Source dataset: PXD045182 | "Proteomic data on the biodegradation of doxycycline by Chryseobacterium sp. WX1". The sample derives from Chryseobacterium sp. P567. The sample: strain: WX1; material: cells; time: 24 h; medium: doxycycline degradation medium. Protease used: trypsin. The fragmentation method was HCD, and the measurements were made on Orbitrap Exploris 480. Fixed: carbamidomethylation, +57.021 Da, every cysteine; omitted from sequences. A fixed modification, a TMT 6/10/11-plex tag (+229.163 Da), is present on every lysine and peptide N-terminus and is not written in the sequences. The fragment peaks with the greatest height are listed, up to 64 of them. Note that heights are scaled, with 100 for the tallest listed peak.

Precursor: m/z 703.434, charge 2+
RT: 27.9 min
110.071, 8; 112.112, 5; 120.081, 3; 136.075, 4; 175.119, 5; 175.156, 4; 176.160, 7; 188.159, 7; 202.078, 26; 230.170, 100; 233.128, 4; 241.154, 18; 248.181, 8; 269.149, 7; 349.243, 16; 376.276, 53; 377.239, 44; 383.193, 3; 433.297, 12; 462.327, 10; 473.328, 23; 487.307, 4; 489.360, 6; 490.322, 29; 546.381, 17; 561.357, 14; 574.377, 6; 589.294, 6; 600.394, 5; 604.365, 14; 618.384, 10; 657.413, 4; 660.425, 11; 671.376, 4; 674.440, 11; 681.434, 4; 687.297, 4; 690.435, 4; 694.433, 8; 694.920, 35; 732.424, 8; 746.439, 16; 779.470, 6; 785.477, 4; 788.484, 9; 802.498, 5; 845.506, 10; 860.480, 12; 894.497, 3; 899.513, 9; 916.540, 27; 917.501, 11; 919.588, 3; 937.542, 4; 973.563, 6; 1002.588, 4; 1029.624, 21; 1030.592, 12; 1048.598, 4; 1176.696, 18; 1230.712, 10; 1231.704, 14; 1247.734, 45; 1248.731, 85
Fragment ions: 120.08 -> imm(F), 230.17 -> intact tag, 349.24 -> a(1), 376.28 -> y(1), 377.24 -> b(1), 433.30 -> y(2), 462.33 -> a(2), 490.32 -> b(2), 561.36 -> y(3), 618.38 -> b(3), 660.43 -> y(4), 694.43 -> precursor-H2O++, 694.92 -> precursor-NH3++, 746.44 -> b(4), 788.48 -> y(5), 845.51 -> b(5), 899.51 -> y(6)-NH3, 916.54 -> y(6), 973.56 -> b(6), 1002.59 -> a(7), 1029.62 -> y(7), 1030.59 -> b(7)
Top hit: FIQQVQGK
Posterior probability: 99%
Modified residues: only the fixed ones; Chemical formula: C59[13C]8H110N14[15N]2O16; Matched intensity: 51%; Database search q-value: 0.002